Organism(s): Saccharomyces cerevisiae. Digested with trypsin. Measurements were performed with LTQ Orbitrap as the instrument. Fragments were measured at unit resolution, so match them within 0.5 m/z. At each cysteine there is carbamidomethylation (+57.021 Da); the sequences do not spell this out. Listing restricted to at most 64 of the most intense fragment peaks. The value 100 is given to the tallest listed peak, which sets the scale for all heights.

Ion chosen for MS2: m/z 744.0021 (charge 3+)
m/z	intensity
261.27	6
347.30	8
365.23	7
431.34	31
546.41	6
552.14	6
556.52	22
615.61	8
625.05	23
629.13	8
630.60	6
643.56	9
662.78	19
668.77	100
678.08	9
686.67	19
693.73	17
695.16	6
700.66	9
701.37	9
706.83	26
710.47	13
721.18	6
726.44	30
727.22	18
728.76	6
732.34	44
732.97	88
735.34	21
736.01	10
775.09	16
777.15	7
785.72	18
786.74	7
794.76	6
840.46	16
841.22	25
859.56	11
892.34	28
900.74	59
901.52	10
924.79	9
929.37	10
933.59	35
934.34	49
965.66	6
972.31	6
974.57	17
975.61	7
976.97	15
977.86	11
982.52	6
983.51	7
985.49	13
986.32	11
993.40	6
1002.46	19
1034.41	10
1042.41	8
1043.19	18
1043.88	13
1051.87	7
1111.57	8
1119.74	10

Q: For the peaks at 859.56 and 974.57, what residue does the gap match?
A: For a gap of 115.01, the match is aspartate (D), with residue mass 115.03.

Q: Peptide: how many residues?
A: Length: 18 residues.

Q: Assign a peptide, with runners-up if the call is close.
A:
- INHWMYHHHDDTPDGINK (0.99)

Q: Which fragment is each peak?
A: y2 261.27; b3 365.23; y4 431.34; y5 546.41; y10 2+ 556.52; y11 2+ 625.05; b9 2+ 629.13; y6 643.56; y16 3+ 668.77; b10 2+ 686.67; y12 2+ 693.73; y7-H2O 726.44; y13 2+ 775.09; y14 2+ 840.46; y8 859.56; b14 2+ 900.74; b15 2+ 929.37; y15 2+ 933.59; y9 974.57; y9 isotope 975.61; b7 982.52; b16 2+ 985.49; b17 2+ 1042.41; y10 1111.57

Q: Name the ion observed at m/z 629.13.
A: The identity of the m/z 629.13 peak is b9 2+: the first 9 residues (INHWMYHHH), charge 2+.

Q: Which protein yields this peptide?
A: 3',5'-cyclic-nucleotide phosphodiesterase 2 (PDE2, P06776), residues 120 to 137.

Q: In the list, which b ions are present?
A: b3, b7, b9, b10, b14, b15, b16 and b17.